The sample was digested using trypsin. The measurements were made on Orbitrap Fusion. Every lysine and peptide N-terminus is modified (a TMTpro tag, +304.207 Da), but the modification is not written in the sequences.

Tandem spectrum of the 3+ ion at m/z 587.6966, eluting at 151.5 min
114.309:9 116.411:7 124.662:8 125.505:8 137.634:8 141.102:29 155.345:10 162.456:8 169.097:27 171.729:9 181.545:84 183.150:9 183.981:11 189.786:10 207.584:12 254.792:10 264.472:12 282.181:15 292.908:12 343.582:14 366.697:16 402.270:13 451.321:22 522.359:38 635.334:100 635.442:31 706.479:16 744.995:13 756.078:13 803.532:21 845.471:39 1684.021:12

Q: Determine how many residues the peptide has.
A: It contains 11 residues.

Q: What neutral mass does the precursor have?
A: Using (m/z − 1.00728) × 3, the mass is 1760.068 Da.

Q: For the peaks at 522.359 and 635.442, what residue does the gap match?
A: They sit 113.083 apart, and that matches leucine or isoleucine (L/I) (residue mass 113.084).

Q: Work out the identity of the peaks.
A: 451.321 y1 +K | 522.359 y2 +A | 635.442 y3 +L | 706.479 y4 +A | 803.532 y5 +P | 402.270 y5(2+) | 635.334 b3 +SQD | 845.471 b5 +PI | 141.102 internal PA-CO | 169.097 internal PA | 282.181 internal IPA

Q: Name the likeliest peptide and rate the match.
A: SQDPIIPALAK
Match confidence: 0.99

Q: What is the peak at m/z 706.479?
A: m/z 706.479 is assigned as y4, that is, the last 4 residues (ALAK), charge 1+.

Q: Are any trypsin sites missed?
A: Count: 0.